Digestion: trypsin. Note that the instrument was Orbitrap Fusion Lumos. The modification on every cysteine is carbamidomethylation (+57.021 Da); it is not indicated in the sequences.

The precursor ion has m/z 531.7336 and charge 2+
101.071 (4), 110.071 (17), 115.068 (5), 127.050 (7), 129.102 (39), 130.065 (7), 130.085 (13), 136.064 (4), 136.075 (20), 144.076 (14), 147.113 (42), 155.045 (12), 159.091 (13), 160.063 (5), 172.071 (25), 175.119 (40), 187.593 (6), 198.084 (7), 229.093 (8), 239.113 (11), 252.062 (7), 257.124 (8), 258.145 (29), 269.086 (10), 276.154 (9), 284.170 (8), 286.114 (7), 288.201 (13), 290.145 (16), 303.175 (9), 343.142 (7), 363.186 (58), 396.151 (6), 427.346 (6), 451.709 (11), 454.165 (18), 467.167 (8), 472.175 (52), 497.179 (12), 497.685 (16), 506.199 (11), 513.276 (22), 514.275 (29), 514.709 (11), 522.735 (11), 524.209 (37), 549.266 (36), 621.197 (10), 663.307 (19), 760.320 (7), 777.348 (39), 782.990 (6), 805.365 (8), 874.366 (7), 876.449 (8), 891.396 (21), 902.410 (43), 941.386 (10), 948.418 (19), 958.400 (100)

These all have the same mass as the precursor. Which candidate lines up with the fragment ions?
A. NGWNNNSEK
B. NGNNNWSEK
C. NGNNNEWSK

Answer B: NGNNNWSEK.

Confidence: firm
Peak identities: 129.102 (y1-H2O); 130.085 (y1-NH3); 144.076 (a2); 147.113 (y1); 155.045 (b2-NH3); 159.091 (immonium W); 172.071 (b2); 258.145 (y2-H2O); 269.086 (b3-NH3); 276.154 (y2); 286.114 (b3); 363.186 (y3); 497.179 (b5-NH3); 549.266 (y4); 663.307 (y5); 760.320 (y6-NH3); 777.348 (y6); 874.366 (y7-NH3); 891.396 (y7); 948.418 (y8)